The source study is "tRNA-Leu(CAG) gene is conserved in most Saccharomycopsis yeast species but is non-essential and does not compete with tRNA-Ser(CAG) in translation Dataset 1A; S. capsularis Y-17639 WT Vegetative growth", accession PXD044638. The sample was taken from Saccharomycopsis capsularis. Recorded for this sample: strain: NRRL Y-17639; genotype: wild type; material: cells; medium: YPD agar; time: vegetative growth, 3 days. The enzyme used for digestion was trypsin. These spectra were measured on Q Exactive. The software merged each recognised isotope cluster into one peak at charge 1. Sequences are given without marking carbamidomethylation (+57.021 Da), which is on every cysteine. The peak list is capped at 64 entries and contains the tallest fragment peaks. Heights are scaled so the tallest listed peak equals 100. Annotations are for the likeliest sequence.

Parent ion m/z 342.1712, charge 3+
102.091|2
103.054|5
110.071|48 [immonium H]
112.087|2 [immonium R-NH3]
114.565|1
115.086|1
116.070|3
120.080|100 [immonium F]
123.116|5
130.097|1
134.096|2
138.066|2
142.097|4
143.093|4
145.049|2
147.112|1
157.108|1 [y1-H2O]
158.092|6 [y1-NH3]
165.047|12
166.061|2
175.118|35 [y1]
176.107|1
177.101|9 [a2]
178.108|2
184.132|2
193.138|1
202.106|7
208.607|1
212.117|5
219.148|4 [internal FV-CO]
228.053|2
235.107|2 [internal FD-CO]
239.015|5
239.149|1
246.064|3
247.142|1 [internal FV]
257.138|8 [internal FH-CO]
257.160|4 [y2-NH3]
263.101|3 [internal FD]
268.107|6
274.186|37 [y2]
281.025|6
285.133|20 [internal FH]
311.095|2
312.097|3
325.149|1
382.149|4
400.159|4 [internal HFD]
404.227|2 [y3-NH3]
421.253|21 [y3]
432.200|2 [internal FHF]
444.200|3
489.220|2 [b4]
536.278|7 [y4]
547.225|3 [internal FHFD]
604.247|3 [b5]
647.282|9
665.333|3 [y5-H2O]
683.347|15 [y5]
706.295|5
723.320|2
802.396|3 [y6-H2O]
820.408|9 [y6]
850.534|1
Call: GFHFDFVR (prob. 99%)
Modifications: none
Molecular formula: C50H65N13O11
Precursor mass error: -0.9 ppm
Bonds covered: 6 of 7
Measured neutral mass: 1023.492 Da
Residues the ladder does not order: G1-F2